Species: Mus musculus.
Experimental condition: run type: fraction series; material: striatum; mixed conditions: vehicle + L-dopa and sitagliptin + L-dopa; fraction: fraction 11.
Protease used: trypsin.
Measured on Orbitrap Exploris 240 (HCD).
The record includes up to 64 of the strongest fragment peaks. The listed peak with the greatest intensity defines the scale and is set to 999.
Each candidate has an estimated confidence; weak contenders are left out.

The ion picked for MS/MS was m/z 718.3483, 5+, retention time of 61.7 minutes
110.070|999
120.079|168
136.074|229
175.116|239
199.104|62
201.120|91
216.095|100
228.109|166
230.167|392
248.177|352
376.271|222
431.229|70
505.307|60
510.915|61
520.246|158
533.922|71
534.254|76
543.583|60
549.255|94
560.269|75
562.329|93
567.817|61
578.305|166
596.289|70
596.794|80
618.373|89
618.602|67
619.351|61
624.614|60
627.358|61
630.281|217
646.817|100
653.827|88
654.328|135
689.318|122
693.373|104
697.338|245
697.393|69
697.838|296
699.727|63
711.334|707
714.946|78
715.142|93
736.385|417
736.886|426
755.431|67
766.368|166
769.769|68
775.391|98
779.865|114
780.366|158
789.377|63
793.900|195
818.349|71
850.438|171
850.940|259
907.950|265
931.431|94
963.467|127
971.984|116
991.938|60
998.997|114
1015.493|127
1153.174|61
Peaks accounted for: y1 = 175.12, y3 = 431.23, y4 = 560.27, y5 = 689.32, y6 = 818.35, y7 = 931.43, y12 2+ = 736.39, y13 2+ = 793.90, y14 2+ = 850.44, y15 2+ = 907.95, y16 2+ = 971.98, y17 2+ = 1015.49, b3 = 578.31, b8 2+ = 596.29, b9 2+ = 646.82, b10 2+ = 711.33, b11 2+ = 779.87, b11 3+ = 520.25, b12 3+ = 549.26, b14 3+ = 630.28, y16-NH3 2+ = 963.47, precursor-NH3 5+ = 714.95, SQ internal = 216.10, imm(H) = 110.07, imm(Y) = 136.07, intact tag = 230.17, b8 2+ 13C = 596.79, precursor-NH3 5+ 13C = 715.14, y12 2+ 13C = 736.89, b11 2+ 13C = 780.37, y14 2+ 13C = 850.94
Putative peptide: [TMT6plex]-YNAVNERDTEHSQDLDSALLRLEEEQQR (0.99)
Formula: C146[13C]4H240N45[15N]O56 | Precursor error: -11.1 ppm | Intensity explained: 65% | Backbone bonds with an ion: 16 of 27 | From protein: Isoform 2 of Rootletin (Crocc, Q8CJ40-2) | Location: 39-66 | Species: Mus musculus | Observed mass: 3586.705 Da | Stretches of unproven order: Y1-A3, V4-D8, S17-R21